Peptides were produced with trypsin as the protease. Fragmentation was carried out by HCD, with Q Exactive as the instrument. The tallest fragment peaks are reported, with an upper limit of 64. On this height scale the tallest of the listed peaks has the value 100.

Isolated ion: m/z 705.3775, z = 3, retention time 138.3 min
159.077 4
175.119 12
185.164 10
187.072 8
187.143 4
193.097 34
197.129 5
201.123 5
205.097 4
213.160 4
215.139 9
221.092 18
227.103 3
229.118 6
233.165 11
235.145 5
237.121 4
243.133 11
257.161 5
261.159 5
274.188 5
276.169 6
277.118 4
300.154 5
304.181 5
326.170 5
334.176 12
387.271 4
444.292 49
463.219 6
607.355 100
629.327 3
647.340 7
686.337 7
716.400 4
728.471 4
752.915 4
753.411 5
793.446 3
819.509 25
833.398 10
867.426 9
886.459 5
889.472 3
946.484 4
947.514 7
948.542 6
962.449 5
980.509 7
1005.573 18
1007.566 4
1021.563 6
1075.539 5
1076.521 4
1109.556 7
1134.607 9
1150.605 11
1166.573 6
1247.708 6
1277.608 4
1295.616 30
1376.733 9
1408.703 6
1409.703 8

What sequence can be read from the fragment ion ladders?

A neutral mass of 2113.111 Da follows from the precursor at m/z 705.3775 with charge 3+.

Starting from water plus a proton (19.018), the y series reads from the C-terminus:
y1 175.119: +156.101 = R
y2 274.188: +99.069 = V
y3 387.271: +113.083 = L/I
y4 444.292: +57.021 = G
y5 607.355: +163.063 = Y
y7 819.509: +212.154 = possibly L/I + V
y8 948.542: +129.033 = E
y9 1005.573: +57.031 = G
y10 1134.607: +129.034 = E
y11 1247.708: +113.101 = L/I
y12 1376.733: +129.025 = E
From the final y ion to the full peptide (MH+): 737.38 = a gap, not read here

b fragments, read from the N-terminus, starting with one proton (1.007):
b2 221.092: +220.085 = possibly G + Y
b3 334.176: +113.084 = L/I
b4 463.219: +129.043 = E
b 867.426: +404.207 = a gap, not read here
b 980.509: +113.083 = L/I
b 1109.556: +129.047 = E
b 1166.573: +57.017 = G
b 1295.616: +129.043 = E
b 1408.703: +113.087 = L/I

From b 463.219, y 1376.733 and the neutral mass: 275.17 = possibly F + K
From b 1408.703, y 607.355 and the neutral mass: 99.07 = V

These singly charged ions give only part of the sequence: <220.085>LE<275.17>ELEGELVYGLVR. I and L are not distinguished.

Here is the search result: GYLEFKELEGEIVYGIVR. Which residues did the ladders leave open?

GY accounts for the 220.085 gap (calc. 220.085).
FK accounts for the 275.17 gap (calc. 275.163).
Peptide mass: 2113.110 Da (calculated).

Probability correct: 99%
Explained peaks:
159.077: int. EG-28
175.119: y1
185.164: int. IV-28
187.072: int. EG
193.097: a2
213.160: int. IV
215.139: int. LE-28
221.092: b2
243.133: int. LE
257.161: y2-17
274.188: y2
276.169: int. FK
277.118: int. EF
300.154: int. LEG
304.181: y5^2
334.176: b3
387.271: y3
444.292: y4
463.219: b4
607.355: y5
752.915: y13^2
753.411: y13^2 isotope
819.509: y7
867.426: b7
947.514: y16^2
948.542: y8
980.509: b8
1005.573: y9
1109.556: b9
1134.607: y10
1166.573: b10
1247.708: y11
1277.608: b11-18
1295.616: b11
1376.733: y12
1408.703: b12
1409.703: b12 isotope